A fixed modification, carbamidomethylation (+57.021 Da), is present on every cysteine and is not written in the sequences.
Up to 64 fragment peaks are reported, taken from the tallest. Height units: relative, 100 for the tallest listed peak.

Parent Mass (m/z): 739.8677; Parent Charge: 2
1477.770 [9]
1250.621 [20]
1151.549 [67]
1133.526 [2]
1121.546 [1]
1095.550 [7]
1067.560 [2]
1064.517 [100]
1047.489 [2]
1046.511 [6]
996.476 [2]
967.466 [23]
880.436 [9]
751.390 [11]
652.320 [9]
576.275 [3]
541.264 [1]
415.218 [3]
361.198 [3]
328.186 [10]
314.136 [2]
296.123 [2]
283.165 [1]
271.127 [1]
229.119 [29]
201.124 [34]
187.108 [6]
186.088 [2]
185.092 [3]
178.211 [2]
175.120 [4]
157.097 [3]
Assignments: [(175.120, "y1 +R"), (361.198, "y2 +W"), (652.320, "y4 +QY"), (751.390, "y5 +V"), (880.436, "y6 +E"), (967.466, "y7 +S"), (1064.517, "y8 +P"), (1151.549, "y9 +S"), (576.275, "y9++"), (1250.621, "y10 +V"), (229.119, "b2 +DI"), (328.186, "b3 +V"), (415.218, "b4 +S"), (1046.511, "y8-H2O"), (1047.489, "y8-NH3"), (1133.526, "y9-H2O"), (201.124, "a2"), (157.097, "int. SP-CO"), (185.092, "int. SP"), (187.108, "int. VS"), (296.123, "int. PSE-H2O"), (314.136, "int. PSE"), (541.264, "int. PSEVQ")]
Proposed peptide: DIVSPSEVQYWR - 99%
Modified residues: none
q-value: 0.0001
Protein: Glycerophosphodiester phosphodiesterase 1 isoform X1 (LOC113492359, A0A7E5VBH1)
Protein's organism: Trichoplusia ni
Observed mass: 1477.721 Da
Stretches of unproven order: D1-I2, Q9-Y10

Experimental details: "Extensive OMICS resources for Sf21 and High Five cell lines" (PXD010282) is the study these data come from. Species in the dataset: Spodoptera frugiperda and Trichoplusia ni. Recorded for this sample: strain: High Five; material: cells; extract: tryptic peptides, high pH reversed-phase prefractionated; method: MaxQuant Andromeda peak list, HCD FTMS. The protease here was trypsin. The peak lists were processed by MaxQuant, which moves fragments of known charge to their 1+ m/z.